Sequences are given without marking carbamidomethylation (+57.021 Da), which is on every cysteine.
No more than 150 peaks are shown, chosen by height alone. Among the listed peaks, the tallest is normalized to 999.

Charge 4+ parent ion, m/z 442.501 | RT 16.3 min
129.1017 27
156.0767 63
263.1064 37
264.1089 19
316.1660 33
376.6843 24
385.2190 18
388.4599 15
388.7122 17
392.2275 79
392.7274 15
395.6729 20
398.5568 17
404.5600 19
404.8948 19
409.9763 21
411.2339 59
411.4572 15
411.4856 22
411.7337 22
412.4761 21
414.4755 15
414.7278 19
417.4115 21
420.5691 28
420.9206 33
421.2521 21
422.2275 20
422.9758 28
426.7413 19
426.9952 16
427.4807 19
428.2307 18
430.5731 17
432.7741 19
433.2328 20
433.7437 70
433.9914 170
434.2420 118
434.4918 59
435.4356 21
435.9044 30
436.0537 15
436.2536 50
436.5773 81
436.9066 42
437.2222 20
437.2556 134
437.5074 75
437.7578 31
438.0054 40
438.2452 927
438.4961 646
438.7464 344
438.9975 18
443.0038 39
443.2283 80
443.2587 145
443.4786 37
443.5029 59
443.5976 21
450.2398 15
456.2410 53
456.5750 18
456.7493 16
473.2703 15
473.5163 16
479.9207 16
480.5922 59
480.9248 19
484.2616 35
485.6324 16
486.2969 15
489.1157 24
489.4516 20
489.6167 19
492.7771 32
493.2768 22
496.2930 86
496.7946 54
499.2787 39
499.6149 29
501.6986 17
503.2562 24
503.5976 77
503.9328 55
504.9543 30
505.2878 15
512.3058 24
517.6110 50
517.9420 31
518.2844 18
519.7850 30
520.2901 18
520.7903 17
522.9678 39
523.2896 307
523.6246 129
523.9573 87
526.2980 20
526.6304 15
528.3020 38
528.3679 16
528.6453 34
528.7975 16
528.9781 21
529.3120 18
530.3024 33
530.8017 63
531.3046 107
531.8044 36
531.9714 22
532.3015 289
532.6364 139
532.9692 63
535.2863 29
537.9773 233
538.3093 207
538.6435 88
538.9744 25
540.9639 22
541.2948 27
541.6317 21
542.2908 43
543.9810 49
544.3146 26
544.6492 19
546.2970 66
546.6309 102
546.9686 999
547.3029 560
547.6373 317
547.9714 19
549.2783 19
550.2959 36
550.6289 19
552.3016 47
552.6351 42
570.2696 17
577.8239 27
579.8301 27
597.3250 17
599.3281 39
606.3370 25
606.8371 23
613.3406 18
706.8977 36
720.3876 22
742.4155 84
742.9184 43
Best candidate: KAKLREEEALSRTVH - 0.98
Modified residues: none | Calculated mass: 1765.9799 Da | Bond coverage: 8 of 14 | Taxon: Chlamydomonas reinhardtii | Observed mass: 1765.975 Da | Cleavage: one end was not made by the enzyme | Residues the ladder does not order: L4-E7, A9-L10, S11-T13
What each peak is:
156.0767  y1
392.2275  y7^2
392.7274  y7^2 13C
438.2452  prec-17^4
438.4961  prec-17^4 13C
438.7464  prec-17^4 13C2
438.9975  prec-17^4 13C3
456.7493  y8^2
480.5922  y12^3
480.9248  y12^3 13C
484.2616  b8-17^2
492.7771  b8^2
493.2768  b8^2 13C
504.9543  b13^3
505.2878  b13^3 13C
519.7850  b9-17^2
520.2901  b9-17^2 13C
520.7903  b9-17^2 13C2
523.2896  y13^3
523.6246  y13^3 13C
523.9573  y13^3 13C2
537.9773  b14^3
538.3093  b14^3 13C
538.6435  b14^3 13C2
538.9744  b14^3 13C3
546.9686  y14^3
547.3029  y14^3 13C
547.6373  y14^3 13C2
547.9714  y14^3 13C3
599.3281  y5
720.3876  y12^2

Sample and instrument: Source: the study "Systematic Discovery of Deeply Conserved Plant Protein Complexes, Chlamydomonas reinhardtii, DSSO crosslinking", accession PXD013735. Source species: Chlamydomonas reinhardtii. Experimental condition: run type: fraction series; strain: UTEX 90; material: whole-cell native extract; treatment: DSSO crosslinking (0.5 mM, 1 hour); extract: size exclusion chromatography fraction of native extract; fraction: SEC fraction 15. Digestion of the proteins employed chymotrypsin. Fragmentation: CID; instrument: Orbitrap Fusion Lumos.